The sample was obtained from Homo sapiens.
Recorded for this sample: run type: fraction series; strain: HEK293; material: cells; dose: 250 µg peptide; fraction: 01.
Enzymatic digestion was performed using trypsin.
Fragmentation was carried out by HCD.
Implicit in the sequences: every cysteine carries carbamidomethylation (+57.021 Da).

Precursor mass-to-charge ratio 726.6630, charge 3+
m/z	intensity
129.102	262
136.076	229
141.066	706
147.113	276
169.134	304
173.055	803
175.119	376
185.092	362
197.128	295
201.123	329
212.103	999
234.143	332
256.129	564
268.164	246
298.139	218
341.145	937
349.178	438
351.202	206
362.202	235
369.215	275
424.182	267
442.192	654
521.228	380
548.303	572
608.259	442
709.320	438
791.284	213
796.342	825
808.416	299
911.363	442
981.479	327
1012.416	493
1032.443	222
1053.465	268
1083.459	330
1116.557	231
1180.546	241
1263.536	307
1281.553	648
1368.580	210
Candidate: [Carbamyl]-PAETPVATSPTATDSTSGDSSR
How sure: 0.99
Other contenders: none found
Modified residues: carbamylation on the N-terminus; Molecular formula: C86H140N26O40; Precursor error: -2.2 ppm; Measured neutral mass: 2176.967 Da; Residues whose order the peaks leave open: P5-T8, P10-T11, S15-T16, G18-D19
Matched peaks: {"141.066": "b1", "169.134": "internal PV-CO", "173.055": "internal GD", "175.119": "y1", "185.092": "internal SP", "197.128": "internal PV", "212.103": "b2", "268.164": "internal PVA", "341.145": "b3", "349.178": "y3", "369.215": "internal TPVA", "424.182": "b4-H2O", "442.192": "b4", "521.228": "y5", "608.259": "y6", "796.342": "y8", "911.363": "y9", "1012.416": "y10", "1083.459": "y11", "1263.536": "y13-H2O", "1281.553": "y13", "1368.580": "y14"}